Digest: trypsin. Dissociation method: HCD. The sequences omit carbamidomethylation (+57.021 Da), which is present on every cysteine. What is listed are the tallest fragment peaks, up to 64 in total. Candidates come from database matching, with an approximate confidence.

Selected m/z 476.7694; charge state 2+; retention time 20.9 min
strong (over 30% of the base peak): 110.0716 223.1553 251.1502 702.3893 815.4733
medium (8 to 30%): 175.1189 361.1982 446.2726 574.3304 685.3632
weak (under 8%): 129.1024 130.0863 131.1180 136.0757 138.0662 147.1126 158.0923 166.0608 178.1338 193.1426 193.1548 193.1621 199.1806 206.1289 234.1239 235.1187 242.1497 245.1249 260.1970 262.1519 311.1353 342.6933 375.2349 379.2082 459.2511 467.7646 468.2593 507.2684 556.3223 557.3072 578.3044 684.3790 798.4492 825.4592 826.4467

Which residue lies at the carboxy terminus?
Arginine (R).

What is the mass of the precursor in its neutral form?
First m/z − 1.00728, then × 2: 951.524 Da.

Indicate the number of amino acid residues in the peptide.
It contains 8 residues.

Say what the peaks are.
175.12: y1 +R | 262.15: y2 +S | 375.23: y3 +L | 446.27: y4 +A | 574.33: y5 +Q | 702.39: y6 +Q | 815.47: y7 +L | 251.15: b2 +HL | 379.21: b3 +Q | 507.27: b4 +Q | 578.30: b5 +A | 158.09: y1-17 | 245.12: y2-17 | 556.32: y5-18 | 557.31: y5-17 | 684.38: y6-18 | 685.36: y6-17 | 342.69: y6-18(2+) | 798.45: y7-17 | 361.20: b3-18 | 223.16: a2 | 467.76: precursor-18(2+) | 468.26: precursor-17(2+) | 242.15: int(LQ) | 110.07: imm. H

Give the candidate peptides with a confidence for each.
HLQQALSR
Estimated confidence: 0.99

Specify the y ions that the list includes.
y1, y2, y3, y4, y5, y6 and y7.

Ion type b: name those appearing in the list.
b2, b3, b4 and b5.

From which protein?
Ankyrin repeat domain-containing protein 35 (ANKRD35, Q8N283), residues 237 to 244.

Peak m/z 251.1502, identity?
The m/z 251.1502 peak is b2, meaning the first 2 residues (HL), charge 1+.